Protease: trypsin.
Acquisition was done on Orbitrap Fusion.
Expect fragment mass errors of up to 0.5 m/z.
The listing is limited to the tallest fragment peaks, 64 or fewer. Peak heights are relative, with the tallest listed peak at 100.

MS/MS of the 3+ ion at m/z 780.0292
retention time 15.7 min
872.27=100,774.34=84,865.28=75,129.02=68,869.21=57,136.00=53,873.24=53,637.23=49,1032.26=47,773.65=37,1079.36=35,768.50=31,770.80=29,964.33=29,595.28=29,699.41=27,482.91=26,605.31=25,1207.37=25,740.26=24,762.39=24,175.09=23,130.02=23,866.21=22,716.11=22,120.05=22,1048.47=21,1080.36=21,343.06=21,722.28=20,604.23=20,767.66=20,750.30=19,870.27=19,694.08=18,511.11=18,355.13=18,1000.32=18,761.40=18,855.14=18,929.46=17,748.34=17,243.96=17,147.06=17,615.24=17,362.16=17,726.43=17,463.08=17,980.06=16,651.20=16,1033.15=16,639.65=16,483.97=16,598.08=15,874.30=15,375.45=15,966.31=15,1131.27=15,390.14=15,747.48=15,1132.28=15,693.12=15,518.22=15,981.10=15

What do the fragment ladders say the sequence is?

The precursor m/z of 780.0292 at charge 3+ translates to a neutral mass of 2337.066 Da.

y ions in order from the C-terminus, measured from water plus a proton (19.018):
y1 175.09: +156.07 = R
y3 463.08: +287.99 = a mass that would fit C(+57.02) + K/Q
y5 637.23: +174.15 = perhaps S + S
y6 750.30: +113.07 = L/I
y7 865.28: +114.98 = D
y8 964.33: +99.05 = V
y9 1079.36: +115.03 = D
y10 1207.37: +128.01 = K/Q
Subtract the last y ion from the whole peptide (MH+): 1130.70 = residues left unassigned

b ladder from the N-terminus, baseline proton = 1.007:
b(n) 511.11: +510.10 = residues left unassigned
b(n) 598.08: +86.97 = S
b(n) 740.26: +142.18 = perhaps A + A
b(n) 869.21: +128.95 = E
b(n) 1032.26: +163.05 = Y
b(n) 1131.27: +99.01 = V

Reading, N- to C-terminus: [510.10 Da]S[142.18 Da]EYV(K/Q)DVDL[174.15 Da][287.99 Da]R (unresolved stretches are given as masses). Each L may be isoleucine.

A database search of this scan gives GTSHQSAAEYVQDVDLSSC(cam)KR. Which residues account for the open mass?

510.10: GTSHQ, 510.219 by calculation
142.18: AA, 142.074 by calculation
174.15: SS, 174.064 by calculation
287.99: C(cam)K, 288.126 by calculation
Peptide mass: 2337.066 Da (calculated).

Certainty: secure
Fragment assignments: 136.00 immonium Y, 175.09 y1, 463.08 y3, 511.11 b5, 595.28 y10-H2O^2, 598.08 b6, 604.23 y10^2, 637.23 y5, 651.20 b7-H2O, 740.26 b8, 750.30 y6, 865.28 y7, 866.21 y7 13C, 869.21 b9, 870.27 b9 13C, 929.46 b18-H2O^2, 964.33 y8, 1032.26 b10, 1033.15 b10 13C, 1079.36 y9, 1080.36 y9 13C, 1131.27 b11, 1207.37 y10